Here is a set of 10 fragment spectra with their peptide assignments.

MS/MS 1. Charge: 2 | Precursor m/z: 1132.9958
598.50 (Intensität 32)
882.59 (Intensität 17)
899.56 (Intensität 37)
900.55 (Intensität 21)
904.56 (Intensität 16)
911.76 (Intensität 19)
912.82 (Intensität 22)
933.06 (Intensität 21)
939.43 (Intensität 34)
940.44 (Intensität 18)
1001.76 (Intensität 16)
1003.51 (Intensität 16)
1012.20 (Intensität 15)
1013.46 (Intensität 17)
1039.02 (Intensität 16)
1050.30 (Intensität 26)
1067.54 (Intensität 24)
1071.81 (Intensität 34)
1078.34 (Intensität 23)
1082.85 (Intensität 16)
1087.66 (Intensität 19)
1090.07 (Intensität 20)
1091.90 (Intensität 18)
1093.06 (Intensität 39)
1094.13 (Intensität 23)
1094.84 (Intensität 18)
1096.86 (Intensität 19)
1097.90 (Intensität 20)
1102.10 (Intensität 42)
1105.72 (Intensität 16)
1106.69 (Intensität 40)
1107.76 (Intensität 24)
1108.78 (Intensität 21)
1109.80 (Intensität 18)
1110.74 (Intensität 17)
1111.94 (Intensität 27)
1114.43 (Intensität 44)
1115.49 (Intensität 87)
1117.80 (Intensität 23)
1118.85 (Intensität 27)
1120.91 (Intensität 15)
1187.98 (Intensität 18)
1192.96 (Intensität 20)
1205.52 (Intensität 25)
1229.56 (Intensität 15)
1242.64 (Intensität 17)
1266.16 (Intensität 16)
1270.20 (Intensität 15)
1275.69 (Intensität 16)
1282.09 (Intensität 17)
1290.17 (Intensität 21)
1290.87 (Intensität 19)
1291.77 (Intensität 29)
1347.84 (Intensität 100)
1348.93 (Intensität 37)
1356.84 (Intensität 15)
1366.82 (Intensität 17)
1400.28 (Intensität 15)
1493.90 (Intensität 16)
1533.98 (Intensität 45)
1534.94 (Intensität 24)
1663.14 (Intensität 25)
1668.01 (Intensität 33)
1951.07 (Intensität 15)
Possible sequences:
1. DGSTEIEWGYEVDADPADPAK (90%)
Peaks accounted for: y6 (598.50); y9-NH3 (882.59); y9 (899.56); y12 (1290.87); y13 (1347.84); y13 iso1 (1348.93); b12 (1366.82); y14 (1533.98); y15 (1663.14); b15 (1668.01); b18 (1951.07)

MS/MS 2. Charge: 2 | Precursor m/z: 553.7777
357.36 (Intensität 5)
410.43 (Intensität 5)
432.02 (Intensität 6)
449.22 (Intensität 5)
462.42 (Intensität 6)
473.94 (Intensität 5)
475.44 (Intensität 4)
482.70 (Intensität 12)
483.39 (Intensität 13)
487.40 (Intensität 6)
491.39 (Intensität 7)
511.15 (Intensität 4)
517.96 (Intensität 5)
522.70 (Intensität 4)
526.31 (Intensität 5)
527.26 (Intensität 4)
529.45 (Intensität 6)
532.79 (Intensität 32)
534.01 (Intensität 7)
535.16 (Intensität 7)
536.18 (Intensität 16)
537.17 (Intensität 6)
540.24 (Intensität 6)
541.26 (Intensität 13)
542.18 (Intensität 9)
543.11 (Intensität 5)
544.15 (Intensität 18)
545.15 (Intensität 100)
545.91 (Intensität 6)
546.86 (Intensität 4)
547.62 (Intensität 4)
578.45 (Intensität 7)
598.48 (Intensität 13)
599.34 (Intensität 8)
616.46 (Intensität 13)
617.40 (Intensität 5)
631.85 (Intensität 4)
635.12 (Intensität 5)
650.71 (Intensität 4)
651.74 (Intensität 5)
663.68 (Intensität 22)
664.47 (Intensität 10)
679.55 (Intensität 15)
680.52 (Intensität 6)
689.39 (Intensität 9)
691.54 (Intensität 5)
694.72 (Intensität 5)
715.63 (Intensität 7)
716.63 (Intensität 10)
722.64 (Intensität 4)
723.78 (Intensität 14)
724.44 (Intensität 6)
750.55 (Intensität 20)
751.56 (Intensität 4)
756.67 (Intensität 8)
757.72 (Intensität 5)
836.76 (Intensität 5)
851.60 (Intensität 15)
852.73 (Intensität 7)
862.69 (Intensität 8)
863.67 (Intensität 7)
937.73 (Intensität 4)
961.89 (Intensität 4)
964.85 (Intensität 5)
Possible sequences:
1. DEFVEALQR (99%)
Peaks accounted for: b4 (491.39); prec-H2O++ (545.15); y5-H2O (598.48); y5 (616.46); y5 iso1 (617.40); b6 (691.54); y6 (715.63); y7 (862.69)

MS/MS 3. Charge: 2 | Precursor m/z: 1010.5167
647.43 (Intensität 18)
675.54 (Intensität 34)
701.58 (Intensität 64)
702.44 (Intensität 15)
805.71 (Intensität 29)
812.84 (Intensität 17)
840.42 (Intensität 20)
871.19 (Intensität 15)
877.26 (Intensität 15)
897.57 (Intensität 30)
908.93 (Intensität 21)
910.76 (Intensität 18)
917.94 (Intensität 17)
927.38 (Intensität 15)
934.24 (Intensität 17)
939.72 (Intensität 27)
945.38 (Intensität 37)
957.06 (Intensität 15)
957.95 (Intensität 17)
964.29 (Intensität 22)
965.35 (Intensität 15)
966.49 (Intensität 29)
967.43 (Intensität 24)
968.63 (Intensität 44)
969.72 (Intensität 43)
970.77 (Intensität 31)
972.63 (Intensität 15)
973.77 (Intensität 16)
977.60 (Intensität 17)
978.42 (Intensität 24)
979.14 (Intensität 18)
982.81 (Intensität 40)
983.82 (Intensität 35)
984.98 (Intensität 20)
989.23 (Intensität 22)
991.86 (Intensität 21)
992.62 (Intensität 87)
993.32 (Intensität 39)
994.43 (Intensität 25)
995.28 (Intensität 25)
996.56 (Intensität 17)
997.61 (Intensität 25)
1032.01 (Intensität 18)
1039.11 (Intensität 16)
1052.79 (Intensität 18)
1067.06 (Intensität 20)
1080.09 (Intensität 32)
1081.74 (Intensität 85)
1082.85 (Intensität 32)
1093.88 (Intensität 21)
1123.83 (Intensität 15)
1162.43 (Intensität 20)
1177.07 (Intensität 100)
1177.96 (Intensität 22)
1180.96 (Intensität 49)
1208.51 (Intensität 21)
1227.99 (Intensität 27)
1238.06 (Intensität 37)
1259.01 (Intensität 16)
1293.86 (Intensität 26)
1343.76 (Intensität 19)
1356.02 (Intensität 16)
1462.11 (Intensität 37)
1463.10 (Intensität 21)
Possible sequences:
1. ISQDDPALVLYSAGTTGPSK (90%)
Peaks accounted for: y7 (647.43); y9 (805.71); b8 (840.42); y18++ (910.76); b9 (939.72); y10 (968.63); b10 (1052.79); y11 (1081.74); y11 iso1 (1082.85); y12 (1180.96); y13 (1293.86); b13-H2O (1356.02); y15 (1462.11); y15 iso1 (1463.10)

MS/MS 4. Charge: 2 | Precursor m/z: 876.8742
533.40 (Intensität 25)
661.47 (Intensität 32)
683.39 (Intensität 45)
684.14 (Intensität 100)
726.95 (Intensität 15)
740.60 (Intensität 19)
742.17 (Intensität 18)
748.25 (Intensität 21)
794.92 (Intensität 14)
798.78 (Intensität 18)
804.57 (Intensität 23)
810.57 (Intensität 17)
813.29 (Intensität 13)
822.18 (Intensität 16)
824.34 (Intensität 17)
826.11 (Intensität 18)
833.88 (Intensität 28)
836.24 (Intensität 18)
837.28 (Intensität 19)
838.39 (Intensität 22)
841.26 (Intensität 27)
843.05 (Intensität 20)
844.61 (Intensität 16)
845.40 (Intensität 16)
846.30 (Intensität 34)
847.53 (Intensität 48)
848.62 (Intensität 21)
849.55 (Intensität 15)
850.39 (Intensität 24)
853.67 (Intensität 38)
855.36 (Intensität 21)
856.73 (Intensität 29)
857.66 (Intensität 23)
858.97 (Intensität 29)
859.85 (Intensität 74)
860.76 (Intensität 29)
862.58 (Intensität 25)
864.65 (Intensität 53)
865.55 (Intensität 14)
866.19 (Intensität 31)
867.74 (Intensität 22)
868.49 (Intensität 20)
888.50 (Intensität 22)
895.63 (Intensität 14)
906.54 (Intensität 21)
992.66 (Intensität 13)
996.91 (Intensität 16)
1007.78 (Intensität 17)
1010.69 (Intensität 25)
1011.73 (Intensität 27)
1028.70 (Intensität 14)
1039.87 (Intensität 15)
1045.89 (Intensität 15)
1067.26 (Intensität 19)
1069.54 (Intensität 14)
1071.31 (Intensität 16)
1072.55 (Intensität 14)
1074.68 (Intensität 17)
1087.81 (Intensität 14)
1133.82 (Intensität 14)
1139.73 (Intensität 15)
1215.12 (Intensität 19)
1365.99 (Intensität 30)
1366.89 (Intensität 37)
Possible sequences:
1. EEEPEEYWQSAAER (99%)
Peaks accounted for: y5 (533.40); y6 (661.47); y11++ (683.39); y7 (847.53); y7 iso1 (848.62); b7-H2O (888.50); b7 (906.54); y8 (1010.69); y9 (1139.73)

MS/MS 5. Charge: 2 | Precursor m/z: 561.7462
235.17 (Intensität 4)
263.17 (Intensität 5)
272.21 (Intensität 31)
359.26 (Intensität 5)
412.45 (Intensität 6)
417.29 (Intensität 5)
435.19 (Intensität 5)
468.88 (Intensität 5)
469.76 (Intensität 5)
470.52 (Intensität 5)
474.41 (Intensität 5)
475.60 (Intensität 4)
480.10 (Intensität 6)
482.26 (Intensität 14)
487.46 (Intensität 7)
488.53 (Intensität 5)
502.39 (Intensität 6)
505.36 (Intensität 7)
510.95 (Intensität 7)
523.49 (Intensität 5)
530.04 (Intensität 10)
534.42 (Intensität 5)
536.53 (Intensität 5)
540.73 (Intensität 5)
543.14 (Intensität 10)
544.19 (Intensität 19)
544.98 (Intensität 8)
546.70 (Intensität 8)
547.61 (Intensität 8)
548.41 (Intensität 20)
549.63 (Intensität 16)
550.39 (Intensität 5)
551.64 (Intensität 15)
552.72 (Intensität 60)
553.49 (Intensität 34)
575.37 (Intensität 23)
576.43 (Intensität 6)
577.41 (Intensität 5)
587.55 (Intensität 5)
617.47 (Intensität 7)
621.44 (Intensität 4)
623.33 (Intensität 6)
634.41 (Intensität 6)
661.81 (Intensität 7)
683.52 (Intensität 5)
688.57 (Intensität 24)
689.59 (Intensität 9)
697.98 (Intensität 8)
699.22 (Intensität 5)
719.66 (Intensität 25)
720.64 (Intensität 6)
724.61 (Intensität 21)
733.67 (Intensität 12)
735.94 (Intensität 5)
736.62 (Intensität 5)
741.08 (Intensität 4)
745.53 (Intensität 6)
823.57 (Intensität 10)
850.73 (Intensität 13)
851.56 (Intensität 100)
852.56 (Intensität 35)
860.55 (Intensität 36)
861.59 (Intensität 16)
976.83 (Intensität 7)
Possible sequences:
1. YVDGWDDPR (99%)
Peaks accounted for: a2 (235.17); b2 (263.17); y2 (272.21); b4-H2O (417.29); y4 (502.39); prec-H2O++ (552.72); b5 (621.44); y5 (688.57); y5 iso1 (689.59); b6 (736.62); y6 (745.53); a7 (823.57); b7 (851.56); b7 iso1 (852.56); y7 (860.55); y7 iso1 (861.59)

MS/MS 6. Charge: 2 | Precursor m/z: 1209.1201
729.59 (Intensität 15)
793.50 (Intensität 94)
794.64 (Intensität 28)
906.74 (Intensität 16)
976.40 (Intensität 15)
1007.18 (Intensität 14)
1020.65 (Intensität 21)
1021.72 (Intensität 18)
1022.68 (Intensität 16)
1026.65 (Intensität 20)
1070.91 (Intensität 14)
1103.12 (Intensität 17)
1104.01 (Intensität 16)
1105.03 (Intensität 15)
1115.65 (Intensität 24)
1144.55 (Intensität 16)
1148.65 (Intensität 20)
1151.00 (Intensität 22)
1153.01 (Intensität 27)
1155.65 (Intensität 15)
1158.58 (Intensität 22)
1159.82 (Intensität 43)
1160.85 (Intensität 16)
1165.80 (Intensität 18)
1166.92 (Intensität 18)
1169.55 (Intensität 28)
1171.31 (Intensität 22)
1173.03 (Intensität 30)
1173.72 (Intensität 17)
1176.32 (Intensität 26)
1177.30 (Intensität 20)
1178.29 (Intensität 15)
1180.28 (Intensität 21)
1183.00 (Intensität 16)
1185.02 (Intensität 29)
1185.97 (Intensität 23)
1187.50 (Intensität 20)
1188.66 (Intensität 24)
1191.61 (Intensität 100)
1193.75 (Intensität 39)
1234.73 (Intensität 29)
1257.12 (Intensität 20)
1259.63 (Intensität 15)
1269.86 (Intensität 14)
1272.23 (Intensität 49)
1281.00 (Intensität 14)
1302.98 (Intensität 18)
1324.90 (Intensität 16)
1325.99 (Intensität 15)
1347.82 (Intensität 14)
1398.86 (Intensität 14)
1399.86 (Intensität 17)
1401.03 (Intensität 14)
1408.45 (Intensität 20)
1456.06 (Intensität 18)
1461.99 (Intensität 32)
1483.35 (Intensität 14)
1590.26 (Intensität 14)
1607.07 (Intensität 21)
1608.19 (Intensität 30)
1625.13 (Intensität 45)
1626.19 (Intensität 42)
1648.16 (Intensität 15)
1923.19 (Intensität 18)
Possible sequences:
1. ELLTVLTGENAQQNLPSISM[Oxidation]DK (90%)
Peaks accounted for: y7 (793.50); y7 iso1 (794.64); y8 (906.74); y9 (1020.65); b10 (1070.91); y10 (1148.65); b12 (1269.86); y12 (1347.82); y13 (1461.99); b15-H2O (1607.07); b15 (1625.13); b15 iso1 (1626.19); y15 (1648.16)

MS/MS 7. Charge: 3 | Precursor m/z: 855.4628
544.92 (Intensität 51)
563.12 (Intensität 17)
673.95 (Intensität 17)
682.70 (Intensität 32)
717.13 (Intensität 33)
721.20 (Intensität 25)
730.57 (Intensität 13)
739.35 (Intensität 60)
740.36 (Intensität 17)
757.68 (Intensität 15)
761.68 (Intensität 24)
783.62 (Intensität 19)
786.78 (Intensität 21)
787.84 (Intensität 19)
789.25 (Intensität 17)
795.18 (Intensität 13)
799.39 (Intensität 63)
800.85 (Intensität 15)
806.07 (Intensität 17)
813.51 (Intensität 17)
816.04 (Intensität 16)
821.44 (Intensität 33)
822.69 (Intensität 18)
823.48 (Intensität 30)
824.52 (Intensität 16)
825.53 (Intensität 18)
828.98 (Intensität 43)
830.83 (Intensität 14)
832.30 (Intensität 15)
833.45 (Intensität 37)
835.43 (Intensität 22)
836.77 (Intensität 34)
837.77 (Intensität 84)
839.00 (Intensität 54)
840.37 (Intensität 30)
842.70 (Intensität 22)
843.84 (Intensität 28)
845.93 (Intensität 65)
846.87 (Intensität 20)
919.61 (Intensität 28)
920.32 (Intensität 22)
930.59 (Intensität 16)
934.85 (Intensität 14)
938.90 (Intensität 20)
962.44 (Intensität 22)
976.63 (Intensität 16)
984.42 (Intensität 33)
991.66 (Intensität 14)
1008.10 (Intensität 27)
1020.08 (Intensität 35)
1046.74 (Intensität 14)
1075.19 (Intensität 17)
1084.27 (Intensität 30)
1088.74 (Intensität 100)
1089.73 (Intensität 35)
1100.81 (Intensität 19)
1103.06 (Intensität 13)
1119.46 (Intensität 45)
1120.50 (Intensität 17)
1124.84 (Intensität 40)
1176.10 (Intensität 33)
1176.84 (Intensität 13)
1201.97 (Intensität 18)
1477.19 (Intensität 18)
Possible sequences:
1. TLLAQAELQRPAALPEADAVTSNGK (90%)
Peaks accounted for: y11++ (544.92); b10++ (563.12); b13++ (682.70); y15++ (721.20); b14++ (739.35); y16++ (799.39); y18++ (919.61); y19++ (984.42); y10 (991.66); y11 (1088.74); y11 iso1 (1089.73); y22++ (1119.46); b10 (1124.84); y23++ (1176.10); b14 (1477.19)

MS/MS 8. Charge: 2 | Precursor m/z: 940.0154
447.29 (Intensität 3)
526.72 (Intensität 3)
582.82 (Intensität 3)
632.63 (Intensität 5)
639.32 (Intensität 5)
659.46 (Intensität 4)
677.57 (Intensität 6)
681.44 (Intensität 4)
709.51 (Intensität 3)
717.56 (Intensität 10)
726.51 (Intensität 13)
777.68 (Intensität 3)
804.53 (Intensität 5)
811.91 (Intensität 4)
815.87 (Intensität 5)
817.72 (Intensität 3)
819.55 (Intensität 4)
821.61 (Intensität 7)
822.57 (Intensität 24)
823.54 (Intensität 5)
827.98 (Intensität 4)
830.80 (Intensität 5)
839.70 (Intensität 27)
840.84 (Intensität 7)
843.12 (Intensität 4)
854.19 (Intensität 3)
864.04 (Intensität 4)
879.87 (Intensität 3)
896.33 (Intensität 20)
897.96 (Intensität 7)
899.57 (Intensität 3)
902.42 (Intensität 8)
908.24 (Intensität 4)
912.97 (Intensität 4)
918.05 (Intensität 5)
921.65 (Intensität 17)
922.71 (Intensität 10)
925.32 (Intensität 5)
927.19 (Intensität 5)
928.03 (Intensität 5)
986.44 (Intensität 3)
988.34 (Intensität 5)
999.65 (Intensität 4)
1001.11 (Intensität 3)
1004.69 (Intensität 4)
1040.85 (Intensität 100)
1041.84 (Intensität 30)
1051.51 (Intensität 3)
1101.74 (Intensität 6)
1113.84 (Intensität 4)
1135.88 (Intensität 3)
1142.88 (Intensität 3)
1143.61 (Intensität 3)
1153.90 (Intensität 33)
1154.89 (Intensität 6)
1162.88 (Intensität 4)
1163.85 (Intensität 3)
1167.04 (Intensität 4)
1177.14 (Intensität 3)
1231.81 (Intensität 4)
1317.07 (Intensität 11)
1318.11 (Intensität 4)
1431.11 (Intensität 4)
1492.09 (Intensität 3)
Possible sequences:
1. AEFTNYIPLLSEILQK (90%)
Peaks accounted for: b6-NH3 (709.51); y6 (717.56); b6 (726.51); b7-H2O (821.61); b7-NH3 (822.57); b7-NH3 iso1 (823.54); y7 (830.80); b7 (839.70); b7 iso1 (840.84); y9 (1040.85); y9 iso1 (1041.84); y10-H2O (1135.88); y10 (1153.90); y10 iso1 (1154.89); b10 (1162.88); b10 iso1 (1163.85); b11-H2O (1231.81); y11 (1317.07); y11 iso1 (1318.11); y12 (1431.11); b13 (1492.09)

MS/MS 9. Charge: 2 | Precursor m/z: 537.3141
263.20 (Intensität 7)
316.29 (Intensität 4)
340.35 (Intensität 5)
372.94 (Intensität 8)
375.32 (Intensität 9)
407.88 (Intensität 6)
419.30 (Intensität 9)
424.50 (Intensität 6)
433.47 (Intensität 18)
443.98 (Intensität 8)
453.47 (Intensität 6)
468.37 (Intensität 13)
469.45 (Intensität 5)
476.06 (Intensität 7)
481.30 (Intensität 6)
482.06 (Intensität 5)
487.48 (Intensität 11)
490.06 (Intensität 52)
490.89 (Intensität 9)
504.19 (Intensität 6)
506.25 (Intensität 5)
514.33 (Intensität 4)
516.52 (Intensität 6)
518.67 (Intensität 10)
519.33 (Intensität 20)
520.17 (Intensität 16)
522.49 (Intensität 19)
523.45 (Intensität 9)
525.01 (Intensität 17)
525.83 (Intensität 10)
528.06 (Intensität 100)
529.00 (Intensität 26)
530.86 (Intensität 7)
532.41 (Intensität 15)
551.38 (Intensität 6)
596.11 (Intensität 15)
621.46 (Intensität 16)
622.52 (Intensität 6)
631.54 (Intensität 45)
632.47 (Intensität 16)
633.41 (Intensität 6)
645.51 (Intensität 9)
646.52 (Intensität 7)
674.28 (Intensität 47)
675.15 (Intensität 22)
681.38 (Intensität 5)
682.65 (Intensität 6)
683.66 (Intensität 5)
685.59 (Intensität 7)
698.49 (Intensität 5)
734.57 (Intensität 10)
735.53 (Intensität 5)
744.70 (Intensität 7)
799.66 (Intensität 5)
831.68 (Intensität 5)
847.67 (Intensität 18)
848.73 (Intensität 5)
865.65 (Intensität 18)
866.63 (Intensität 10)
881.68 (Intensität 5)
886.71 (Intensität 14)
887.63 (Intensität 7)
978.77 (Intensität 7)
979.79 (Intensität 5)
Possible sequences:
1. LLLLGSGESGK (90%)
Peaks accounted for: b3 (340.35); y9++ (424.50); b4 (453.47); prec-H2O++ (528.06); y7 (621.46); y7 iso1 (622.52); y8 (734.57); y8 iso1 (735.53); y9 (847.67); y9 iso1 (848.73)

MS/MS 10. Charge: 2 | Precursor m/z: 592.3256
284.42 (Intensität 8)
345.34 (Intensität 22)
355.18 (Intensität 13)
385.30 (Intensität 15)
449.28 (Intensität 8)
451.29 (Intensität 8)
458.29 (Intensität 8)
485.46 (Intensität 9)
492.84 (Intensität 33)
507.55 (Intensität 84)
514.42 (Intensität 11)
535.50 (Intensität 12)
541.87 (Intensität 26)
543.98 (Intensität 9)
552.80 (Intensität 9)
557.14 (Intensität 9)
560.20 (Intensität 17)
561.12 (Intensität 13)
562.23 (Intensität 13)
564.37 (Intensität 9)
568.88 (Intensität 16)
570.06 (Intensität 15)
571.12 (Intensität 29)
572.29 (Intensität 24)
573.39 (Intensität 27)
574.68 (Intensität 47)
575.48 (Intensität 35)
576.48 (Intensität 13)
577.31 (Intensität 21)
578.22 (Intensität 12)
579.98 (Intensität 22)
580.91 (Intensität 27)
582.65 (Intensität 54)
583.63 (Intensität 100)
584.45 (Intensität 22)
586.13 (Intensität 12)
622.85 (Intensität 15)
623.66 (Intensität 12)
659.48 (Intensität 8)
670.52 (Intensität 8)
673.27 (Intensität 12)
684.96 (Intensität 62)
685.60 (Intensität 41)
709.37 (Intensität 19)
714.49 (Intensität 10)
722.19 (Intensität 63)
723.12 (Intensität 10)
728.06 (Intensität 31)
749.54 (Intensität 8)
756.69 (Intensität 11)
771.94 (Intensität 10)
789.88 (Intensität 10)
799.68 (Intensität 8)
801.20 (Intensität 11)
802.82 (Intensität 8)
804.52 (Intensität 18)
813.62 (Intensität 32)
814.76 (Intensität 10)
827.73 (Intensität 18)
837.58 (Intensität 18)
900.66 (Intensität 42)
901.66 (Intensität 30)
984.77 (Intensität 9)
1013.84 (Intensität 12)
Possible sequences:
1. AVLSGNQEPLR (99%)
Peaks accounted for: b3 (284.42); y3 (385.30); y9++ (507.55); y4 (514.42); y10++ (557.14); prec-H2O++ (583.63); b7 (670.52); y6 (756.69); b8 (799.68); y7 (813.62); y7 iso1 (814.76); y8 (900.66); y8 iso1 (901.66); y9 (1013.84)

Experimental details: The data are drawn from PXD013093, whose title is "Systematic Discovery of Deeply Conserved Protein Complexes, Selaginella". Source species: Selaginella moellendorffii. Digestion: trypsin. The instrument used was Orbitrap Fusion Lumos. MS2 resolution: low (0.5 m/z tolerance).